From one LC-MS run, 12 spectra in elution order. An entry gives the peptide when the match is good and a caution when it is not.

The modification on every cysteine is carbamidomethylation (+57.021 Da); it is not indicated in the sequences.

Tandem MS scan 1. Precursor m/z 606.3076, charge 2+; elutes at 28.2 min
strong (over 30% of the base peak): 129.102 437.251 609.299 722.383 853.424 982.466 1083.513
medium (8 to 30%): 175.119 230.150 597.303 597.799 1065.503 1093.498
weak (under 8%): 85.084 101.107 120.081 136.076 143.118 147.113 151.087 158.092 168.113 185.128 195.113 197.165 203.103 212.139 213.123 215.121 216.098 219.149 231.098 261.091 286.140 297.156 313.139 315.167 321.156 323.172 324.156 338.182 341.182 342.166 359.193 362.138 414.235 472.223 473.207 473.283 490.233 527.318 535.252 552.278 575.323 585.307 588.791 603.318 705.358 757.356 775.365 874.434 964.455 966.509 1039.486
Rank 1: KTEMLGDVYR
Confidence: 0.75
Runners-up: none found
Peak assignments: 175.119 [y1], 338.182 [y2], 437.251 [y3], 552.278 [y4], 609.299 [y5], 722.383 [y6], 853.424 [y7], 982.466 [y8], 1083.513 [y9], 230.150 [b2], 359.193 [b3], 490.233 [b4], 603.318 [b5], 775.365 [b7], 874.434 [b8], 158.092 [y1-NH3], 321.156 [y2-NH3], 535.252 [y4-NH3], 705.358 [y6-NH3], 964.455 [y8-H2O], 1065.503 [y9-H2O], 212.139 [b2-H2O], 213.123 [b2-NH3], 341.182 [b3-H2O], 342.166 [b3-NH3], 472.223 [b4-H2O], 473.207 [b4-NH3], 585.307 [b5-H2O], 757.356 [b7-H2O], 101.107 [a1], 575.323 [a5], 597.303 [precursor-H2O²⁺], 597.799 [precursor-NH3²⁺], 203.103 [internal-TE-CO], 231.098 [internal-TE], 261.091 [internal-EM], 286.140 [internal-LGD], 362.138 [internal-TEM], 136.076 [Y immonium]

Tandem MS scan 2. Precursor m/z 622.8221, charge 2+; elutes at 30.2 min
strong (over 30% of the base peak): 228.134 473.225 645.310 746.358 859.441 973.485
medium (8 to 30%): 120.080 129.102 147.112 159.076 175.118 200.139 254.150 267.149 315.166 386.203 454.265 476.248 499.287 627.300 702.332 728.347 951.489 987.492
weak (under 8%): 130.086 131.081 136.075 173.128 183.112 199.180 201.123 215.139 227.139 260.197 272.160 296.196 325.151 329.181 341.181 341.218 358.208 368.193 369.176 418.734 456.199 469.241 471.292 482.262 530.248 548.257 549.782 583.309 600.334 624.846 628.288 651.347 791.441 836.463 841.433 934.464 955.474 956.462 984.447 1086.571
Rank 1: ASLNITPGW(+15.99)NR
Confidence: 0.65
Runners-up: none found
Peak assignments: 175.118 [y1], 548.257 [y4], 645.310 [y5], 746.358 [y6], 859.441 [y7], 973.485 [y8], 1086.571 [y9], 159.076 [b2], 272.160 [b3], 386.203 [b4], 499.287 [b5], 600.334 [b6], 473.225 [y3-H2O], 530.248 [y4-H2O], 628.288 [y5-NH3], 728.347 [y6-H2O], 841.433 [y7-H2O], 955.474 [y8-H2O], 956.462 [y8-NH3], 254.150 [b3-H2O], 368.193 [b4-H2O], 369.176 [b4-NH3], 482.262 [b5-NH3], 583.309 [b6-NH3], 131.081 [a2], 358.208 [a4], 471.292 [a5], 173.128 [internal-SL-CO], 183.112 [internal-SL-H2O], 200.139 [internal-LN-CO], 201.123 [internal-SL], 215.139 [internal-IT], 228.134 [internal-LN], 315.166 [internal-SLN], 329.181 [internal-NIT], 341.218 [internal-LNI]

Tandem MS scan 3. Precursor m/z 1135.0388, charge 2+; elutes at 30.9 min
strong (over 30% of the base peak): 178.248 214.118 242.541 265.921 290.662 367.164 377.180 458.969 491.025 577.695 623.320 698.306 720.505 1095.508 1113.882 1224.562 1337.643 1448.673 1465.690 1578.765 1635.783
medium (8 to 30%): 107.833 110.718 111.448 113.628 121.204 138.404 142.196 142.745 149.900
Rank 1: VNYEQGIQLENETQKQM(+31.99)GK
Confidence: 0.85
Runners-up: none found
PTMs: dioxidation on M17
Monoisotopic mass: 2268.0692 Da
Precursor error: -2.7 ppm
Cleavages seen: 10 of 18
Peak assignments: 367.164 [y3], 623.320 [y5], 1095.508 [y9], 1224.562 [y10], 1337.643 [y11], 1465.690 [y12], 1578.765 [y13], 1635.783 [y14], 214.118 [b2], 377.180 [b3], 1448.673 [y12-NH3]

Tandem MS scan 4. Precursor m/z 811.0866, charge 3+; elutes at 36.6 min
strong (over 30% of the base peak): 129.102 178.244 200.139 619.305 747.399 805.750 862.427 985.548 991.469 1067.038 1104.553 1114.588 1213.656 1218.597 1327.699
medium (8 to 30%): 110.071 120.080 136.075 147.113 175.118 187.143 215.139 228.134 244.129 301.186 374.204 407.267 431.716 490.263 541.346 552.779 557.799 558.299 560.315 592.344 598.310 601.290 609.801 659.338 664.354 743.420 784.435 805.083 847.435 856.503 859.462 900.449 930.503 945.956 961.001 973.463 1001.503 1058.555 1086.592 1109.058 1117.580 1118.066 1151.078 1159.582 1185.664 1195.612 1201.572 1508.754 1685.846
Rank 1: ITGIRPAFEEVNLEDKEATE(+14.02)R
Confidence: 0.85
Runners-up: none found
PTMs: methylation on E20
Monoisotopic mass: 2430.2391 Da
Precursor error: -0.5 ppm
Cleavages seen: 14 of 20
Organism: Prevotella intermedia
Peak assignments: 175.118 [y1], 490.263 [y4], 619.305 [y5], 747.399 [y6], 374.204 [y6²⁺], 862.427 [y7], 431.716 [y7²⁺], 991.469 [y8], 1104.553 [y9], 552.779 [y9²⁺], 1218.597 [y10], 609.801 [y10²⁺], 659.338 [y11²⁺], 945.956 [y16²⁺], 1109.058 [y19²⁺], 1159.582 [y20²⁺], 215.139 [b2], 541.346 [b5], 856.503 [b8], 985.548 [b9], 1114.588 [b10], 557.799 [b10²⁺], 1213.656 [b11], 1327.699 [b12], 664.354 [b12²⁺], 601.290 [y5-H2O], 973.463 [y8-H2O], 1201.572 [y10-NH3], 1151.078 [y20-NH3²⁺], 187.143 [a2], 1086.592 [a10], 1185.664 [a11], 805.083 [precursor-H2O³⁺], 200.139 [internal-NL-CO], 228.134 [internal-NL], 244.129 [internal-DK], 120.080 [F immonium], 558.299 [b10²⁺ iso1]

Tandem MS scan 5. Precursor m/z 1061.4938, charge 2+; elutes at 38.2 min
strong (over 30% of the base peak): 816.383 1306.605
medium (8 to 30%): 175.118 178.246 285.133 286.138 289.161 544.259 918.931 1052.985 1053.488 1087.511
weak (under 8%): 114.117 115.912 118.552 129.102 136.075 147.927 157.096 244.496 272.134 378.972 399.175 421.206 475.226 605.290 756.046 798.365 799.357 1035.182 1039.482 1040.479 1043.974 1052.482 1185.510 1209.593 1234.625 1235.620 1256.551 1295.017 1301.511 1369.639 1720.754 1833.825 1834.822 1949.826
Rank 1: GVEVGYMLADRDPE(+14.02)TGENR
Confidence: 0.35
Runners-up: none found
Peak assignments: 175.118 [y1], 289.161 [y2], 475.226 [y4], 816.383 [y7], 1087.511 [y9], 544.259 [y9²⁺], 918.931 [y16²⁺], 157.096 [b2], 286.138 [b3], 605.290 [b6], 1306.605 [b12], 1833.825 [b17], 272.134 [y2-NH3], 798.365 [y7-H2O], 799.357 [y7-NH3], 1185.510 [y10-NH3], 1256.551 [y11-NH3], 1369.639 [y12-NH3], 1720.754 [y15-NH3], 129.102 [a2], 1052.482 [precursor-H2O²⁺], 1052.985 [precursor-NH3²⁺], 136.075 [Y immonium], 1053.488 [precursor-NH3²⁺ iso1], 1834.822 [b17 iso1]

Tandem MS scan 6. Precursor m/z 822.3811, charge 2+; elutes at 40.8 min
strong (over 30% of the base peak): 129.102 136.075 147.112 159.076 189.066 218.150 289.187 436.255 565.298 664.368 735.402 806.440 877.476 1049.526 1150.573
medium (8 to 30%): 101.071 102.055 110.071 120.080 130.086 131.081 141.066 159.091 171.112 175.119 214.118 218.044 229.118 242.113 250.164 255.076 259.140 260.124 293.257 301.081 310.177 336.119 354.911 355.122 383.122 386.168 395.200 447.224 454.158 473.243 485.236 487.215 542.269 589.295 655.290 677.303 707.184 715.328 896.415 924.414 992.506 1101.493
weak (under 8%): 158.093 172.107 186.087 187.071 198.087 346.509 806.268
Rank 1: MGTW(+15.99)TGDAAAVEFAAK at M+2
Confidence: 0.80
Runners-up: M(+15.99)GTWTGDAAAVEFAAK at M+2, probability 0.20
Same sequence; the site is what is uncertain.
Organism: Prevotella intermedia
Peak assignments, taking the likeliest candidate: 147.112 [y1], 218.150 [y2], 289.187 [y3], 436.255 [y4], 565.298 [y5], 664.368 [y6], 735.402 [y7], 806.440 [y8], 877.476 [y9], 992.506 [y10], 1049.526 [y11], 1150.573 [y12], 129.102 [y1-H2O], 130.086 [y1-NH3], 131.081 [internal-GT-CO], 141.066 [internal-GT-H2O], 159.076 [internal-GT], 171.112 [internal-AV], 187.071 [internal-DA], 214.118 [internal-AAA], 229.118 [internal-VE], 447.224 [internal-AVEF], 102.055 [E immonium], 120.080 [F immonium], 159.091 [W immonium]

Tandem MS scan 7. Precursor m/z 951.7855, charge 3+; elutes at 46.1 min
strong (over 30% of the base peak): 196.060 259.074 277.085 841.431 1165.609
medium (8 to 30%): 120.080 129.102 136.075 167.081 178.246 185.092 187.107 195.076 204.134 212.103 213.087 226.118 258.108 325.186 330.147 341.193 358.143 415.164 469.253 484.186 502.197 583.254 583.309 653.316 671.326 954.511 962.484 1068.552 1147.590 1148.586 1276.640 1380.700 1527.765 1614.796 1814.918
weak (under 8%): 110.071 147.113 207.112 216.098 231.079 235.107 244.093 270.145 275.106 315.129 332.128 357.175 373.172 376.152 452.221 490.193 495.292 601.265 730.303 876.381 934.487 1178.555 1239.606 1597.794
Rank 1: EM(+15.99)VGSVEQYSLSFSQPNLGIW(+15.99)QHGK
Confidence: 0.75
Runners-up: none found
Peak assignments: 147.113 [y1], 204.134 [y2], 341.193 [y3], 469.253 [y4], 671.326 [y5], 841.431 [y7], 954.511 [y8], 1068.552 [y9], 1165.609 [y10], 583.309 [y10²⁺], 1380.700 [y12], 1527.765 [y13], 1614.796 [y14], 1814.918 [y16], 1239.606 [y22²⁺], 277.085 [b2], 376.152 [b3], 876.381 [b8], 129.102 [y1-H2O], 187.107 [y2-NH3], 452.221 [y4-NH3], 1148.586 [y10-NH3], 1276.640 [y11-NH3], 213.087 [b2-CH4SO], 259.074 [b2-H2O], 358.143 [b3-H2O], 415.164 [b4-H2O], 502.197 [b5-H2O], 601.265 [b6-H2O], 730.303 [b7-H2O], 207.112 [internal-SF-CO], 212.103 [internal-PN], 216.098 [internal-SQ], 226.118 [internal-QP], 235.107 [internal-SF], 258.108 [internal-EQ], 325.186 [internal-PNL], 357.175 [internal-VEQ], 373.172 [internal-GSVE], 495.292 [internal-PNLGI], 110.071 [H immonium], 120.080 [F immonium], 136.075 [Y immonium]

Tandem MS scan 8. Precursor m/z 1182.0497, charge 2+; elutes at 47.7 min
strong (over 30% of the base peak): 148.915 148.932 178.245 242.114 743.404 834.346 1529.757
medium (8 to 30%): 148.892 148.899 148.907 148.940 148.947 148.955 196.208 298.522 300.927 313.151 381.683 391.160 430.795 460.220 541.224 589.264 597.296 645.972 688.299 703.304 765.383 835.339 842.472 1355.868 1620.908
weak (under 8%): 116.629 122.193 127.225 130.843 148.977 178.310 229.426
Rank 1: (+26.02)-SGAAFENMPQEADFVPTGNVQK
Confidence: 0.40
Runners-up: none found
Peak assignments: 743.404 [y7], 842.472 [y8], 1529.757 [y14], 765.383 [y14²⁺], 242.114 [b3], 313.151 [b4], 460.220 [b5], 589.264 [b6], 703.304 [b7], 834.346 [b8], 391.160 [internal-FEN], 541.224 [internal-PQEAD], 597.296 [internal-PTGNVQ], 688.299 [internal-PQEADF]

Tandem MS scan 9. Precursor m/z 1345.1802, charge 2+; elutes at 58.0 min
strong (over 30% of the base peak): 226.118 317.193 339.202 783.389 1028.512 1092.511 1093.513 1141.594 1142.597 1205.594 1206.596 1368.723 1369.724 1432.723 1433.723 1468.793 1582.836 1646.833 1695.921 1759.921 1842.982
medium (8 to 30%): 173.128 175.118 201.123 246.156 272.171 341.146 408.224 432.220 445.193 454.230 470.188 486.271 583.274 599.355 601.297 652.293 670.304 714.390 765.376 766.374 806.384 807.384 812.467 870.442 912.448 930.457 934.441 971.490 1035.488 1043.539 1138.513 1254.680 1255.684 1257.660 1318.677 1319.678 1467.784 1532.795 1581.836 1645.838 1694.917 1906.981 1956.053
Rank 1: SIEDPQLFLNVN(+0.98)ILGTQNLM(+15.99)DAAR
Confidence: 0.70
Runners-up: SIEDPQLFLN(+0.98)VNILGTQNLM(+15.99)DAAR, probability 0.20
Same sequence; the site is what is uncertain.
Peak assignments, taking the likeliest candidate: 175.118 [y1], 246.156 [y2], 317.193 [y3], 432.220 [y4], 806.384 [y7], 934.441 [y8], 1035.488 [y9], 1092.511 [y10], 1205.594 [y11], 1318.677 [y12], 1906.981 [y17], 201.123 [b2], 445.193 [b4], 670.304 [b6], 783.389 [b7], 930.457 [b8], 1043.539 [b9], 870.442 [y8-CH4SO], 971.490 [y9-CH4SO], 1028.512 [y10-CH4SO], 1141.594 [y11-CH4SO], 1254.680 [y12-CH4SO], 1842.982 [y17-CH4SO], 1956.053 [y18-CH4SO], 652.293 [b6-H2O], 765.376 [b7-H2O], 912.448 [b8-H2O], 173.128 [a2], 339.202 [internal-PQL], 341.146 [internal-DPQ], 454.230 [internal-DPQL], 470.188 [internal-EDPQ], 486.271 [internal-PQLF], 599.355 [internal-PQLFL], 1093.513 [y10 iso1], 1142.597 [y11-CH4SO iso1], 1206.596 [y11 iso1], 1255.684 [y12-CH4SO iso1], 1319.678 [y12 iso1]

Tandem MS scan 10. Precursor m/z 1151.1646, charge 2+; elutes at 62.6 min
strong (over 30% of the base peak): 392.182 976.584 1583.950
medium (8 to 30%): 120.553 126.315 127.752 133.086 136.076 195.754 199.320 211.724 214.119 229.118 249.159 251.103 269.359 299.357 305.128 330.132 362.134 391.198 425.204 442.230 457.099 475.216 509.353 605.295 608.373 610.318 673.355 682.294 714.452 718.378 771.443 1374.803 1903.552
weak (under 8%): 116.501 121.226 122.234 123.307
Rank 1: LDYINVPILANVYVAKGLAVK(+27.99)
Confidence: 0.35
Runners-up: none found
Peak assignments: 714.452 [y7], 976.584 [y9], 1583.950 [y15], 229.118 [b2], 392.182 [b3], 718.378 [b6], 391.198 [internal-YIN], 608.373 [internal-PILANV], 136.076 [Y immonium]

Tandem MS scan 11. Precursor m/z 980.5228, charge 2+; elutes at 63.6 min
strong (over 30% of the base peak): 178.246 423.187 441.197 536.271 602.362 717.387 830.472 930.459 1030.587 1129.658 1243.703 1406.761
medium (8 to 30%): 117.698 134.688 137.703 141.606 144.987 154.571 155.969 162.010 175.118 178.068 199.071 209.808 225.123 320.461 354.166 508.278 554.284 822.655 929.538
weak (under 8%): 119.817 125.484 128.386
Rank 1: (-18.01)-EIESLYNVTVLDVNTIR
Confidence: 0.75
Runners-up: none found
Peak assignments: 175.118 [y1], 602.362 [y5], 717.387 [y6], 830.472 [y7], 929.538 [y8], 1030.587 [y9], 1129.658 [y10], 1243.703 [y11], 1406.761 [y12], 225.123 [b2], 354.166 [b3], 441.197 [b4], 554.284 [b5], 930.459 [b8], 423.187 [b4-H2O], 536.271 [b5-H2O]

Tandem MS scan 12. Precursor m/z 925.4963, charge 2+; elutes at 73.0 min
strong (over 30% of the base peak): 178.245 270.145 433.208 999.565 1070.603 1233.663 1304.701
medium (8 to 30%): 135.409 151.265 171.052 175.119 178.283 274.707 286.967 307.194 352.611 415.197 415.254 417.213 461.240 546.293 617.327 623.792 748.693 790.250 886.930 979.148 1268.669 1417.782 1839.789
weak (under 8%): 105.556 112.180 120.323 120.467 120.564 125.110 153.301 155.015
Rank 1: (+42.01)-INYLAYAPEIAAVMLR
Confidence: 0.35
Runners-up: none found
Peak assignments: 175.119 [y1], 999.565 [y9], 1070.603 [y10], 1233.663 [y11], 1304.701 [y12], 1417.782 [y13], 270.145 [b2], 433.208 [b3], 546.293 [b4], 617.327 [b5], 415.197 [b3-H2O]

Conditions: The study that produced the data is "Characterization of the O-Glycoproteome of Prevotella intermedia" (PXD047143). Species: Prevotella intermedia ATCC 25611 = DSM 20706. The sample: strain: ATCC 25611. Proteolysis: trypsin. The instrument was Orbitrap Fusion Lumos.